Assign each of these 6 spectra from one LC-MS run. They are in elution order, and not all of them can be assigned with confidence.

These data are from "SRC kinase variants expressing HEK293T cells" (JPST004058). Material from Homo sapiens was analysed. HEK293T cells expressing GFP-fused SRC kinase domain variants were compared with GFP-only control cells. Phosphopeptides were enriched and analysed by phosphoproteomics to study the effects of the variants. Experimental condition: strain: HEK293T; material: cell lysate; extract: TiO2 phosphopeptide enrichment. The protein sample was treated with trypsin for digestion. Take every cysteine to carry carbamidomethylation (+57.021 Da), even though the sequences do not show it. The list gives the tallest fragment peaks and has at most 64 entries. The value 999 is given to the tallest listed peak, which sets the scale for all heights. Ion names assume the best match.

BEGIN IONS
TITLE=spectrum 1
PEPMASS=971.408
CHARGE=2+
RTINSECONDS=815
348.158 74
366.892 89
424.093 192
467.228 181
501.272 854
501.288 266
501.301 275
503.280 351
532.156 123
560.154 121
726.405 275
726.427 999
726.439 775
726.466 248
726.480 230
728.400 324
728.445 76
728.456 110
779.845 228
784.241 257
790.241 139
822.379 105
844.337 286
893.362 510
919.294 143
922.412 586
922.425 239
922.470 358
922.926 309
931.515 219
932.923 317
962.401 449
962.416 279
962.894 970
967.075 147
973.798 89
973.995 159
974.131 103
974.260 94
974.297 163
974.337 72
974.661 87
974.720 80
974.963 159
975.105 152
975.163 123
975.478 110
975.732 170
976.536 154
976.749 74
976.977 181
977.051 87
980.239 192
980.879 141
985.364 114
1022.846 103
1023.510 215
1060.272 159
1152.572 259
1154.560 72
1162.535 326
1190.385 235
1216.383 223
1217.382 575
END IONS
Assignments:
- 501.272: y4
- 726.427: y6 +PK
- 1023.510: y8 +CH
- 1152.572: y9 +E
- 893.362: y13 2+
- 790.241: b6
- 919.294: b7 +E
- 1216.383: b9 +CH
- 922.412: p-H3PO4 2+
- 962.401: p-H2O 2+
- 962.894: p-NH3 2+
ID: GVTECY(+79.97)ECHPKPTQR - 0.90
Elemental formula: C77H121N24O29PS2
Organism: Homo sapiens

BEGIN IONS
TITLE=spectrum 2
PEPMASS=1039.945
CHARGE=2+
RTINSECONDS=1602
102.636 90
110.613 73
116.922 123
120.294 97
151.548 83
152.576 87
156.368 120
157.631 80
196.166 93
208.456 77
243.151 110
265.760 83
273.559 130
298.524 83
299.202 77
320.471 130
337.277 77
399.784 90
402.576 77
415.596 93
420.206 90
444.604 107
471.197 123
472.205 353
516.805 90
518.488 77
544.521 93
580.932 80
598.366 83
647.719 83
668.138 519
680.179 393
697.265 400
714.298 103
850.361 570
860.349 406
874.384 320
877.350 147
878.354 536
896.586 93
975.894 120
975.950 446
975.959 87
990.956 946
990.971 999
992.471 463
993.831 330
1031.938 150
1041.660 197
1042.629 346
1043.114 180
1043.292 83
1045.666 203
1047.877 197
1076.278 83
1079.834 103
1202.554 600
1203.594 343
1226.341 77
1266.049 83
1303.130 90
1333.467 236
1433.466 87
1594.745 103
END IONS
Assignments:
- 1202.554: y9
- 975.894: y14 2+
- 471.197: b3 +KVY(+79.97)
- 714.298: b5 +EN
- 877.350: b6 +Y
- 697.265: b5-NH3
- 990.956: p-H3PO4 2+
ID: KVY(+79.97)ENYPTY(+79.97)DLTERK - 0.90
Elemental formula: C87H133N21O34P2
Organism: Homo sapiens

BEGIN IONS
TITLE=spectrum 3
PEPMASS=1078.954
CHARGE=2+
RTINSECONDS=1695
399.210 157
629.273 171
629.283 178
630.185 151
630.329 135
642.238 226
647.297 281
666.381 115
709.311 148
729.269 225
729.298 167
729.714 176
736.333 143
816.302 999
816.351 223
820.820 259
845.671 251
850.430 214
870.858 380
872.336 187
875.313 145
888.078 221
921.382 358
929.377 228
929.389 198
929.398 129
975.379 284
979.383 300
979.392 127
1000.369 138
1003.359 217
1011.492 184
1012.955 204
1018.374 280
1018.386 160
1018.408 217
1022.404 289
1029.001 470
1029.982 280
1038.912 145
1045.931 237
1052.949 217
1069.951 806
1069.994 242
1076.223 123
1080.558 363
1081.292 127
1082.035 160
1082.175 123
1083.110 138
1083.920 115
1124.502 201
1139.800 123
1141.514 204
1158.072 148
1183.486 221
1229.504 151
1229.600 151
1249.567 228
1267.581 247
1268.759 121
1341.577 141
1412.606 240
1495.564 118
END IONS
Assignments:
- 399.210: y3 +SHR
- 642.238: y4 +Y(+79.97)
- 729.269: y5 +S
- 816.302: y6 +S
- 929.389: y7 +L
- 1267.581: y10 +QPI
- 870.858: y13 2+ +TEY(+79.97)
- 921.382: y14 2+ +T
- 1022.404: y16 2+ +SD
- 647.297: b6
- 1018.374: b8 +Y(+79.97)Q
- 1341.577: b11 +PIL
- 1249.567: y10-H2O
- 629.273: b6-H2O
- 1000.369: b8-H2O
- 1069.951: p-H2O 2+
ID: LSDTTEY(+79.97)QPILSSY(+79.97)SHR - 0.98
Elemental formula: C87H135N23O37P2
Organism: Homo sapiens

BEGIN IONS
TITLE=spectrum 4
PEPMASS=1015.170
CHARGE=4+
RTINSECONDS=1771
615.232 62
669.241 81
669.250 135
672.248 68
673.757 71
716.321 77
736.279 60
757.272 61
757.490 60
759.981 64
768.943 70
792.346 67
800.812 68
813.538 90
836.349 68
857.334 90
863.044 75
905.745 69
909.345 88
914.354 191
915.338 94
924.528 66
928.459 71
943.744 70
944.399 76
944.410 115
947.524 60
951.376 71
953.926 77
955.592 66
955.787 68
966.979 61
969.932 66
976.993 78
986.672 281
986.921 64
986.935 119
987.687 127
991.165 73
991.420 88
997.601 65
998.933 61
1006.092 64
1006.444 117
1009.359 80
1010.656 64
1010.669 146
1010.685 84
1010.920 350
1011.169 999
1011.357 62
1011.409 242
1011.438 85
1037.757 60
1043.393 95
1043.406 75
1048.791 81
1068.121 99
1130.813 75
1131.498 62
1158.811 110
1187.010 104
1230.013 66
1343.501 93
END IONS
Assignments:
- 669.250: y5
- 857.334: y7 +TS
- 914.354: y8 +G
- 1043.393: y9 +E
- 615.232: y11 2+ +GE
- 1343.501: y12 +N
- 672.248: y12 2+
- 736.279: y13 2+ +Q
- 1230.013: b21 2+
- 863.044: b22 3+ +Q
- 943.744: b24 3+ +QN
- 1048.791: b27 3+ +GEE
- 1131.498: y11-H3PO4
- 1010.669: p-H2O 4+
- 1010.920: p-NH3 4+
- 1011.169: p-NH3 4+ 13C
ID: KDDENIPMETEETHLEETTESQQNGEEGTST(+79.97)PEDK - 0.55

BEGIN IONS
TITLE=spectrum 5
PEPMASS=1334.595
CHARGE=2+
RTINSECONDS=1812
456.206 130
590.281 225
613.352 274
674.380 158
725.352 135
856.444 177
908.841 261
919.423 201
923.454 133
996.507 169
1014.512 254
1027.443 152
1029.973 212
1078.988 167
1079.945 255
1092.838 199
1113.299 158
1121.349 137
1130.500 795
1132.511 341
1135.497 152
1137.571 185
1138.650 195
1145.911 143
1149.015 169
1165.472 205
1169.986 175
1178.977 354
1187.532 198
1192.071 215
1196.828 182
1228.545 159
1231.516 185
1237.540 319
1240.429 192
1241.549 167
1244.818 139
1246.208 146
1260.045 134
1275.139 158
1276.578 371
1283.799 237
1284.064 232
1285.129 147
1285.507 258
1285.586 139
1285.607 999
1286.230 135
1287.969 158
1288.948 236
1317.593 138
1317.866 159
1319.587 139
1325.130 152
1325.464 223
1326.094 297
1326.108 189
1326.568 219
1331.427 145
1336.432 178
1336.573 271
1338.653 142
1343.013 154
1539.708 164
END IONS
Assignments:
- 590.281: y5
- 1130.500: y10
- 1135.497: y21 2+
- 1241.549: y23 2+ +VI
- 613.352: b6
- 856.444: b8 +NE
- 1014.512: b10 +SA
- 996.507: b10-H2O
- 1336.573: b13-NH3
- 1285.607: p-H3PO4 2+
- 1326.094: p-NH3 2+
ID: EGVILTNESAAS(+79.97)TGQPDNDVTEGQR - 0.60 / EGVILTNESAAST(+79.97)GQPDNDVTEGQR - 0.25
Organism: Homo sapiens

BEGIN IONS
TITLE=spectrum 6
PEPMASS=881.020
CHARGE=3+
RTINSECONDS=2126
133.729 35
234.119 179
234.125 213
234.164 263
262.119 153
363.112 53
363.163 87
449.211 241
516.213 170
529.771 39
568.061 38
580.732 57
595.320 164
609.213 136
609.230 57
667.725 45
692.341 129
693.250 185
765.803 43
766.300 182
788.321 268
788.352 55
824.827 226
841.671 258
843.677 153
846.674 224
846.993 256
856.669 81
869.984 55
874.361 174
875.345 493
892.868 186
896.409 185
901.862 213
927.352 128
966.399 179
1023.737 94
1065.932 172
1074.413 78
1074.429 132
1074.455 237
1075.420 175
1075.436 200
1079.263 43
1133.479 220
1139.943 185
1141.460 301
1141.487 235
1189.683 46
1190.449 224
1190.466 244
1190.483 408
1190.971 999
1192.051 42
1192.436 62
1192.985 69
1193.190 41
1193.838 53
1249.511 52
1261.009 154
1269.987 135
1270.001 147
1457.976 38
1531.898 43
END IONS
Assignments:
- 595.320: y4
- 896.409: y7 +GED
- 901.862: y14 2+
- 966.399: y15 2+ +E
- 1074.429: y17 2+ +DT
- 1139.943: y18 2+ +M
- 1190.466: y19 2+ +T
- 262.119: b2 +NF
- 363.163: b3 +T
- 609.230: b5 +MD
- 692.341: y5-H2O
- 892.868: y14-H2O 2+
- 1065.932: y17-NH3 2+
- 693.250: b6-NH3
- 234.125: a2
- 875.345: p-NH3 3+
- 449.211: internal YRE
ID: NFTMDTESSVY(+79.97)NFEGEDYREK - 0.85
Elemental formula: C110H158N27O45PS
Organism: Homo sapiens